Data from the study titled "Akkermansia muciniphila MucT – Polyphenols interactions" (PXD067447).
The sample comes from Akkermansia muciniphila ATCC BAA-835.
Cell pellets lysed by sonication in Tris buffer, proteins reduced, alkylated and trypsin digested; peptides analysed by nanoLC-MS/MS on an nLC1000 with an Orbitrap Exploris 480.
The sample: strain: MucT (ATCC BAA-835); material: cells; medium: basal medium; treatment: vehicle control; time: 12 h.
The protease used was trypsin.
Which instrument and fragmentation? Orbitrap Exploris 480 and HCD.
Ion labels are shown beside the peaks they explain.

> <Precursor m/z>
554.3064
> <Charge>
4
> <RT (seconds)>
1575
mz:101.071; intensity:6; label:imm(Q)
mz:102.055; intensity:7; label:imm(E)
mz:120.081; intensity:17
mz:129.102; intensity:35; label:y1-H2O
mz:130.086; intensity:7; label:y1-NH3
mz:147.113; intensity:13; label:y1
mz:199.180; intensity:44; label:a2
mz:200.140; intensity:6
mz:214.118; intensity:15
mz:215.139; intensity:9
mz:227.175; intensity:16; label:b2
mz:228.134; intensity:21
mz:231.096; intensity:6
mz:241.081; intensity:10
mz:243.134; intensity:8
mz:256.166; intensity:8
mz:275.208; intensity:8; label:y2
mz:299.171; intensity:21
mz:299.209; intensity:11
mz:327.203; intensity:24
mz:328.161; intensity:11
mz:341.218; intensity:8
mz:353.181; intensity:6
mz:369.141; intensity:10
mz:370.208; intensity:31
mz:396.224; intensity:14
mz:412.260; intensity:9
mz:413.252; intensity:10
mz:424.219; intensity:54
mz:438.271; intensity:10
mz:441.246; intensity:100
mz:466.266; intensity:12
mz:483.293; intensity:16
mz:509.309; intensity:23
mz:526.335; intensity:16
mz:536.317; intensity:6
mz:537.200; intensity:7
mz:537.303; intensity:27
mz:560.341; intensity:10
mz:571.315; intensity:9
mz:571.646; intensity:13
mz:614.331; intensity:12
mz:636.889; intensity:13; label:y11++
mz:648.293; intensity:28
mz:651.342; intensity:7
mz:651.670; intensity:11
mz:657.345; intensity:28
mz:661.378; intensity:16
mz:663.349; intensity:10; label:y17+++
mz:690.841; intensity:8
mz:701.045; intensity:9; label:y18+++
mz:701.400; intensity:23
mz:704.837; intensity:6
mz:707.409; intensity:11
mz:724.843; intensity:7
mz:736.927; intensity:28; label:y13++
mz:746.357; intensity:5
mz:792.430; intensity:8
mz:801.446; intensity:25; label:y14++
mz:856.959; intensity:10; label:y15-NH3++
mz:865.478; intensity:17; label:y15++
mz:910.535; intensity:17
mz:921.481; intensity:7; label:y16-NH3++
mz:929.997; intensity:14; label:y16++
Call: LLEEQEAEASRKAEEIIKK
Posterior probability: 99%
Mass error: +2.8 ppm | Share of listed intensity explained: 26% | From protein: ATP synthase subunit b (atpF, B2UNX8) | Order taken from the database: A7-E8, A9-I17